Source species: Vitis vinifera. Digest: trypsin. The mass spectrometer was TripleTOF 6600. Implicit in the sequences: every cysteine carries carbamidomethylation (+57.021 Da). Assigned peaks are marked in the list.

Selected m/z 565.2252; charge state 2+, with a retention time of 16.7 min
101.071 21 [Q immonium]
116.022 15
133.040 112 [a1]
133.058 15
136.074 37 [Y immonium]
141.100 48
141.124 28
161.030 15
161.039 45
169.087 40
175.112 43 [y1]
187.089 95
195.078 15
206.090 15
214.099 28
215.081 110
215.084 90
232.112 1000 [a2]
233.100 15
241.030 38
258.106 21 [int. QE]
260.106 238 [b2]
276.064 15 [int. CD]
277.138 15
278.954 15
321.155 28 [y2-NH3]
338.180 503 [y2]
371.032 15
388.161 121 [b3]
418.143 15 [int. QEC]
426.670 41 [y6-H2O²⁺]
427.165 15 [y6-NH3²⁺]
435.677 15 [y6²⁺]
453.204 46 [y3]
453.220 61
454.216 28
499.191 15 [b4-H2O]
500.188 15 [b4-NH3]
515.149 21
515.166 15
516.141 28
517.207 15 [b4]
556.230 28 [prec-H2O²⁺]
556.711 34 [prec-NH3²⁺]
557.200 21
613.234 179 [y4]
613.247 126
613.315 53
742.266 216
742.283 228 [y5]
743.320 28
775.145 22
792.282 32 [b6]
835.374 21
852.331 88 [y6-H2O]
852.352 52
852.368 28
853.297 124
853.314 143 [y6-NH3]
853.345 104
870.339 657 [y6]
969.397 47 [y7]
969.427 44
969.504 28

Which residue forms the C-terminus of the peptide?
R = arginine.

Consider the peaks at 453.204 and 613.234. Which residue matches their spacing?
gap=160.030; residue=cysteine (C) with carbamidomethylation; residue mass=160.031

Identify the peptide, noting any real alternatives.
1. CVQECDYR	99%